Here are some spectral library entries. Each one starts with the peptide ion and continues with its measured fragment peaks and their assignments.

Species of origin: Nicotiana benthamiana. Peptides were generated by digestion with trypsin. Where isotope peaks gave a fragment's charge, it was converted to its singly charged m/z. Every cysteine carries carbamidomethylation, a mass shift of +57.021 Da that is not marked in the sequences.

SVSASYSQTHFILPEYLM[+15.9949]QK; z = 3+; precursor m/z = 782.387
114.091	3	?
120.081	11	imm F
129.102	8	y1-H2O
130.086	4	y1-NH3
131.081	4	?
136.076	11	imm Y
147.113	8	y1
159.092	7	?
159.113	75	a2
175.119	6	?
187.108	25	b2
215.139	4	?
243.134	4	?
256.129	6	b3-H2O
274.140	6	b3
279.133	4	?
283.140	12	?
327.166	3	b4-H2O
411.198	6	?
422.206	4	y3
472.252	5	?
478.266	15	?
482.234	4	?
581.306	4	?
641.330	12	?
676.377	10	?
696.329	8	?
698.354	4	y5
756.356	8	?
829.457	5	?
855.423	9	?
860.456	5	y7-CH4SO
861.446	4	?
905.472	4	?
924.451	52	y7
964.451	3	?
974.515	3	?
992.506	8	?
1009.429	3	?
1037.522	18	?
1054.517	7	?
1071.029	3	y18-H2O(2+)
1071.520	5	y18-NH3(2+)
1077.537	3	?
1122.520	10	?
1150.619	6	y9
1235.608	11	?
1240.602	7	?
1297.689	5	y10
1319.631	12	?
1321.661	4	?
1337.655	100	?
1364.664	7	?
1434.749	3	y11
1450.736	8	?
1546.799	3	?
1750.886	9	y14
1913.953	9	y15
1936.980	7	y16-CH4SO
2000.977	20	y16
2008.021	4	y17-CH4SO
2072.015	11	y17
2095.050	24	y18-CH4SO
2159.047	59	y18
Certainty: high

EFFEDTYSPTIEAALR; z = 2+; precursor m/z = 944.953
120.081	47	imm F
129.102	5	?
136.076	5	imm Y
147.113	6	?
175.119	6	y1
231.113	4	?
233.165	3	?
249.123	23	a2
259.107	6	b2-H2O
261.159	4	?
277.117	51	b2
288.203	3	y2
294.181	15	?
318.181	7	?
328.114	5	?
359.240	4	y3
375.203	4	?
392.145	14	int(FED)
397.187	14	?
406.176	11	b3-H2O
407.265	40	?
424.186	8	b3
425.182	21	?
430.277	6	y4
431.265	4	?
436.223	5	?
475.182	5	?
488.286	5	?
493.193	5	int(FEDT)
493.245	8	?
510.271	23	?
520.349	15	?
535.218	4	b4-H2O
538.266	35	?
549.306	5	?
553.228	4	b4
559.318	11	y5
606.329	7	?
622.246	4	?
623.355	24	?
633.339	5	?
640.313	6	?
651.350	23	?
657.340	6	?
685.334	11	?
724.439	11	?
733.283	6	?
751.292	11	b6-H2O
753.397	5	?
769.305	5	b6
770.423	11	?
773.452	4	y7
780.408	5	?
798.417	12	?
870.503	95	y8
926.521	4	?
957.535	100	y9
1120.599	62	y10
1221.647	36	y11
1318.662	5	y12-H2O
1336.673	47	y12
1447.704	5	y13-H2O
1465.715	27	y13
1613.785	4	?
Certainty: high

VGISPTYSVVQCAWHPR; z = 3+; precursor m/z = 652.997
101.071	25	imm Q
110.071	12	imm H
120.081	33	?
129.102	31	a2
136.076	43	imm Y
143.118	11	int(GI-CO)
147.113	20	?
155.118	10	?
157.097	19	b2
171.113	13	int(GI)
173.128	15	int(IS-CO)
175.119	20	y1
183.113	9	int(IS-H2O)
187.144	22	?
199.108	13	int(PT)
199.144	31	int(VV)
201.123	25	int(IS)
215.139	14	?
227.139	12	?
244.165	11	?
258.145	16	int(GIS)
270.181	11	b3
272.172	53	y2
339.203	9	b4-H2O
349.150	26	?
357.213	11	b4
409.230	23	y3
431.194	11	?
534.257	10	?
595.309	18	y4
600.333	9	?
644.827	16	?
666.347	15	y5
674.346	27	?
694.381	12	?
736.361	10	?
787.427	15	?
792.381	10	y13-NH3(2+)
797.448	9	?
807.464	13	?
826.376	32	y6
844.447	54	?
888.477	11	?
894.494	10	?
905.523	29	?
950.496	10	?
954.434	46	y7
957.537	27	?
964.444	9	?
1053.503	56	y8
1060.568	39	?
1078.579	11	?
1152.572	22	y9
1193.653	54	?
1239.605	50	y10
1241.626	10	?
1286.677	9	?
1304.633	58	?
1402.667	40	y11
1503.714	30	y12
1600.768	100	y13
1688.801	41	?
1743.887	9	?
1857.901	24	y16
Certainty: high

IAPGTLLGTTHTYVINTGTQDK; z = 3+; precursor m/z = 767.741
110.071	3	imm H
127.087	1	int(PG-CO)
147.113	2	y1
155.081	6	int(PG)
157.133	12	a2
185.128	9	b2
238.119	2	int(PGT-H2O)
256.129	9	int(PGT)
262.140	2	y2
323.208	1	?
341.218	3	?
351.203	3	?
369.213	6	int(PGTL)
454.301	2	?
464.286	1	?
472.288	1	?
482.297	4	int(PGTLL)
491.249	1	y4
548.267	4	y5
649.313	4	y6
686.020	1	?
763.357	11	y7
850.475	1	?
857.430	1	?
860.461	1	?
876.441	13	y8
878.464	2	?
878.474	3	?
914.507	1	?
961.508	5	?
975.509	8	y9
979.519	7	?
1077.566	1	?
1106.561	1	?
1114.589	3	?
1124.571	4	?
1138.573	9	y10
1142.584	6	?
1174.579	2	?
1223.639	3	?
1239.620	7	y11
1241.642	2	?
1241.652	7	?
1354.736	3	?
1358.673	2	y12-H2O
1376.683	5	y12
1477.730	2	y13
1578.778	2	y14
1617.780	7	y15-H2O
1635.795	27	y15
1730.865	6	y16-H2O
1748.879	22	y16
1843.948	3	y17-H2O
1861.962	12	y17
1945.005	3	y18-H2O
1963.011	12	y18
2002.020	7	y19-H2O
2020.032	26	y19
2081.063	9	?
2099.073	48	y20-H2O
2117.084	100	y20
2170.122	1	y21-H2O
2188.119	8	y21
Certainty: high